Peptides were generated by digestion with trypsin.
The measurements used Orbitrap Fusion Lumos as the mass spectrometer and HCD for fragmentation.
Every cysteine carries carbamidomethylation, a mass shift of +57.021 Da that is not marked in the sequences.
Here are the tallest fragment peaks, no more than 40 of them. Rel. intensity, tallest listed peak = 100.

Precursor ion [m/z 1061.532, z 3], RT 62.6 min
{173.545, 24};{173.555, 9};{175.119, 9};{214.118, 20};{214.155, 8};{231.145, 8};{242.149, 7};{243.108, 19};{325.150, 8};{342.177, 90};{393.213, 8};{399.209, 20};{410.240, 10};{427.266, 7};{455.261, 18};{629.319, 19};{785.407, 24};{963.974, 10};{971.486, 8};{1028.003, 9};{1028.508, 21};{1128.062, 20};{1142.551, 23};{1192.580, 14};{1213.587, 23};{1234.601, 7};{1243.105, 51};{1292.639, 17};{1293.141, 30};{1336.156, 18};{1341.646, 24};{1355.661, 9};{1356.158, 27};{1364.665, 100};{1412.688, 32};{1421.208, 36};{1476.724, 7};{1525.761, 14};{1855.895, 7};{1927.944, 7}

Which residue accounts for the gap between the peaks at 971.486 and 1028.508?
With a residue mass of 57.021, glycine (G) matches the gap of 57.022.

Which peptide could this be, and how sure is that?
* VNQIGSVTEAIQACKLAQENGWGVMVSHR (99%)

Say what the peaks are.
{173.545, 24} ?;{173.555, 9} ?;{175.119, 9} y1;{214.118, 20} b2;{214.155, 8} QI-CO internal;{231.145, 8} ?;{242.149, 7} QI internal;{243.108, 19} NQ internal;{325.150, 8} b3-NH3;{342.177, 90} b3;{393.213, 8} ?;{399.209, 20} y3;{410.240, 10} ?;{427.266, 7} a4;{455.261, 18} b4;{629.319, 19} y5;{785.407, 24} y7;{963.974, 10} ?;{971.486, 8} y8;{1028.003, 9} ?;{1028.508, 21} y9;{1128.062, 20} y20++;{1142.551, 23} y10;{1192.580, 14} y21++;{1213.587, 23} ?;{1234.601, 7} y22-NH3++;{1243.105, 51} y22++;{1292.639, 17} y23++;{1293.141, 30} y23++ M+1;{1336.156, 18} y24++;{1341.646, 24} ?;{1355.661, 9} y25-H2O++;{1356.158, 27} y25-NH3++;{1364.665, 100} y25++;{1412.688, 32} y26-NH3++;{1421.208, 36} y26++;{1476.724, 7} y27-NH3++;{1525.761, 14} ?;{1855.895, 7} ?;{1927.944, 7} ?

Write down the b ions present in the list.
b2, b3 and b4.

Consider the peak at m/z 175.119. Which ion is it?
The signal at m/z 175.119 is annotated y1: the last residue (R), charge 1+.

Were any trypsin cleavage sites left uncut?
Missed cleavage count: 1; located after K15.

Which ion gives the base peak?
m/z 1364.665 corresponds to y25++, i.e. the last 25 residues (GSVTEAIQACKLAQENGWGVMVSHR), charge 2+.